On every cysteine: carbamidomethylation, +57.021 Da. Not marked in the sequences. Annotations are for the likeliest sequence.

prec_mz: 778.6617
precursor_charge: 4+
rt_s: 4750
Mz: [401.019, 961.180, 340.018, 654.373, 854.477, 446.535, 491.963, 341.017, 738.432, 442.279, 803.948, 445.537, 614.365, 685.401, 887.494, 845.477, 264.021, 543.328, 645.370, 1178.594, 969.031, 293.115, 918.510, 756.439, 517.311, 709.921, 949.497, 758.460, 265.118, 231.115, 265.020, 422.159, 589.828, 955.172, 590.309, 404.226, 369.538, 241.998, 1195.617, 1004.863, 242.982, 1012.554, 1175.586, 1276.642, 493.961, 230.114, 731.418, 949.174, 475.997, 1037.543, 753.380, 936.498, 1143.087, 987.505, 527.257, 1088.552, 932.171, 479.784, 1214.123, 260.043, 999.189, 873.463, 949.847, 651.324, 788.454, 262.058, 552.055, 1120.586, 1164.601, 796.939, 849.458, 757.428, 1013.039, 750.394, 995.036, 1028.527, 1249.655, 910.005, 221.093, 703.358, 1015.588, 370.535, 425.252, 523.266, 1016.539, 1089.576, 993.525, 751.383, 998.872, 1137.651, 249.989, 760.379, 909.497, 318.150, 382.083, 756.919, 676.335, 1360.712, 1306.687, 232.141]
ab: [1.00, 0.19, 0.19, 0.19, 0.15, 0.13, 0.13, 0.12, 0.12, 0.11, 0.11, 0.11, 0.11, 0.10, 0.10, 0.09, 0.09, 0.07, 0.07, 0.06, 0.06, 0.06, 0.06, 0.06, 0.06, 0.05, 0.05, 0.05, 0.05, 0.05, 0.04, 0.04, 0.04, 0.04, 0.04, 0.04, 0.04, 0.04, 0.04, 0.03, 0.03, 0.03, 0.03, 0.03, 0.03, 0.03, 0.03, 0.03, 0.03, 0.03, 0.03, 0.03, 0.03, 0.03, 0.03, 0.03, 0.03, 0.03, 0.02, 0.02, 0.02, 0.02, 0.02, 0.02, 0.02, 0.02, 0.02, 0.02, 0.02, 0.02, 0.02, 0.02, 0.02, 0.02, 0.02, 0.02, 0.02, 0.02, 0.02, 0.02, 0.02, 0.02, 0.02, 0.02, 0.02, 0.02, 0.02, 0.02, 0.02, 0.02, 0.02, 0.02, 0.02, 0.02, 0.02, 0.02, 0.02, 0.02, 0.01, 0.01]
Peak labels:
442.279 y4
543.328 y5 +T
614.365 y6 +A
685.401 y7 +A
756.439 y8 +A
1137.651 y13
709.921 y15(2+) +PR[Dimethyl]
738.432 y16(2+) +G
803.948 y17(2+) +M
854.477 y18(2+) +T
918.510 y19(2+) +Q
969.031 y20(2+) +T
1012.554 y21(2+) +S
932.171 y28(3+)
961.180 y29(3+) +S
1004.863 y30(3+) +M
231.115 b2 +VM
318.150 b3 +S
703.358 b6 +TQR
873.463 b8 +VA
987.505 b9 +N
1088.552 b10 +T
1175.586 b11 +S
1276.642 b12 +T
753.380 b14(2+) +QT
1143.087 b22(2+)
1178.594 b23(2+) +A
1214.123 b24(2+) +A
1249.655 b25(2+) +A
425.252 y4-NH3
845.477 y18-H2O(2+)
909.497 y19-H2O(2+)
910.005 y19-NH3(2+)
Top candidate: VMSTQRVANTSTQTMGPR[Dimethyl]PAAAAAAATPAVR
Match confidence: 0.85
Calculated monoisotopic mass: 3110.6077 Da | Mass error: +3.2 ppm | Bonds covered: 20 of 30 | Taxon: Mus musculus | Neutral mass: 3110.618 Da | Residues the ladder does not order: T4-R6, V7-A8, P17-R18, P19-A22, P28-R31

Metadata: Species sampled: Mus musculus. Recorded for this sample: material: embryonic stem cells; genotype: Usp7 knockout; treatment: anti-USP7 immunoprecipitation; extract: USP7 immunoprecipitate. Protein cleavage by trypsin. Tandem mass spectra were obtained on Q Exactive Plus.